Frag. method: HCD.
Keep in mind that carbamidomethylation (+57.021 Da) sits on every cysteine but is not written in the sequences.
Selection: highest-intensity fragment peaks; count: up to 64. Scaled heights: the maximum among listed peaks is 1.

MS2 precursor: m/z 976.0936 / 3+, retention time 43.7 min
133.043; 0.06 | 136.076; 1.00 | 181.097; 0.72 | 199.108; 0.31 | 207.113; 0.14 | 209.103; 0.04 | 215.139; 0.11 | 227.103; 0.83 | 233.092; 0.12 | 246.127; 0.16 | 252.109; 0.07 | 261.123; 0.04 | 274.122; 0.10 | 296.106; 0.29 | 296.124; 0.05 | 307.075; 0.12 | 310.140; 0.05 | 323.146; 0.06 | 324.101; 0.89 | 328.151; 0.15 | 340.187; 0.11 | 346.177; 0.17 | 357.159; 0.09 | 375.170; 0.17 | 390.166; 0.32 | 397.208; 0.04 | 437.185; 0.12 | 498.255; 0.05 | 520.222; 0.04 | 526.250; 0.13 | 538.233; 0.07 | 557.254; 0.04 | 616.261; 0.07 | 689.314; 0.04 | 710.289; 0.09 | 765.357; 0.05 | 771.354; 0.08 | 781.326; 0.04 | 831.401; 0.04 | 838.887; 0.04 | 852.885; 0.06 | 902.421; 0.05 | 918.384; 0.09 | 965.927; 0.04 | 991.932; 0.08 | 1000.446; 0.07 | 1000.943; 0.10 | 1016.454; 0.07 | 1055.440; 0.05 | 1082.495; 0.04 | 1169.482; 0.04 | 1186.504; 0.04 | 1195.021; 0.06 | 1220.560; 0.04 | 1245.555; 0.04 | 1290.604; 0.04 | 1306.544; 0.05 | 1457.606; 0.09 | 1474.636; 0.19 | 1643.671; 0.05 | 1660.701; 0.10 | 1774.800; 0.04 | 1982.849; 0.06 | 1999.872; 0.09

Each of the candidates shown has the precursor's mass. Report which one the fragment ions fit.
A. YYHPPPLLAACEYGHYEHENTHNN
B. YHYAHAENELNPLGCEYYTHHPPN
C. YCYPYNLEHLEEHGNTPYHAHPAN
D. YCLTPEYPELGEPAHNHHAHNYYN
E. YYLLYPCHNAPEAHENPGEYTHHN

Candidate D. Series b and y, matched ions: 1 for A, 0 for B, 2 for C, 16 for D and 0 for E.

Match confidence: 99%
Annotation:
m/z 133.043: imm. C(cam)
m/z 136.076: imm. Y
m/z 181.097: int(TP-H2O)
m/z 199.108: int(TP)
m/z 209.103: int(AH)
m/z 215.139: int(LT)
m/z 227.103: int(PE)
m/z 246.127: int(CL-CO)
m/z 252.109: int(HN)
m/z 261.123: int(YP)
m/z 274.122: int(CL)
m/z 296.106: a2
m/z 296.124: y2
m/z 310.140: int(TPE-H2O)
m/z 323.146: int(AHN)
m/z 324.101: b2
m/z 328.151: int(TPE)
m/z 340.187: int(PEL)
m/z 357.159: int(CLT-H2O)
m/z 375.170: int(CLT)
m/z 390.166: int(PEY)
m/z 397.208: int(PELG)
m/z 437.185: b3
m/z 520.222: b4-H2O
m/z 526.250: int(PELGE)
m/z 538.233: b4
m/z 557.254: int(PAHNH)
m/z 616.261: int(PEYPE)
m/z 710.289: y5
m/z 781.326: y6
m/z 918.384: y7
m/z 991.932: y17-NH3++
m/z 1000.446: y17++
m/z 1000.943: y17++ iso1
m/z 1055.440: y8
m/z 1169.482: y9
m/z 1186.504: y20-NH3++
m/z 1195.021: y20++
m/z 1245.555: y21++
m/z 1306.544: y10
m/z 1457.606: y12-NH3
m/z 1474.636: y12
m/z 1643.671: y14-NH3
m/z 1660.701: y14
m/z 1982.849: y17-NH3
m/z 1999.872: y17